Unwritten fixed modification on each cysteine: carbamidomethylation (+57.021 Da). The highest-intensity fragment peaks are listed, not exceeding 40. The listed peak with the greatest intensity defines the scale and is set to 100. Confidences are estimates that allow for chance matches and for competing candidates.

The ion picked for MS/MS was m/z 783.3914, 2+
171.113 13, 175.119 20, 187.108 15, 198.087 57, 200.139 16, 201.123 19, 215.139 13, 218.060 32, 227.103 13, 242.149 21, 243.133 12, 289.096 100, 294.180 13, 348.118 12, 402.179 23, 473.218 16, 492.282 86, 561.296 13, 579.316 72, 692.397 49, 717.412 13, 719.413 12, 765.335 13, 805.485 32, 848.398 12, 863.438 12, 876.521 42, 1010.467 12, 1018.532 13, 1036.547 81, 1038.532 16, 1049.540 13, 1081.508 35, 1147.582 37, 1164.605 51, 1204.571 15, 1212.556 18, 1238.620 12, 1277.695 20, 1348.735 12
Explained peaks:
b3	289.096
y4	492.282
y9	1036.547
y5	579.316
y10	1164.605
y6	692.397
y8	876.521
y10-NH3	1147.582
y7	805.485
b2	218.060
b4	402.179
int(LQ)	242.149
y11	1277.695
int(LS)	201.123
int(CALQ)	473.218
y9-H2O	1018.532
y5-H2O	561.296
y2	294.180
y12	1348.735
Best hit: GCALQCAILSPTFK
ID confidence: secure
Modifications: only the fixed ones
Precursor error: -3.8 ppm
Matched intensity: 68%
Backbone bonds with an ion: 10 of 13
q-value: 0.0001
Measured neutral mass: 1564.768 Da

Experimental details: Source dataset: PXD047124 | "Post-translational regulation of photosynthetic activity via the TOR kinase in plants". This one is from Nicotiana benthamiana. Sample conditions: material: leaf; treatment: biotin labelling; extract: streptavidin enrichment of biotinylated proteins. Digestion enzyme: trypsin. These are HCD spectra acquired on Q Exactive.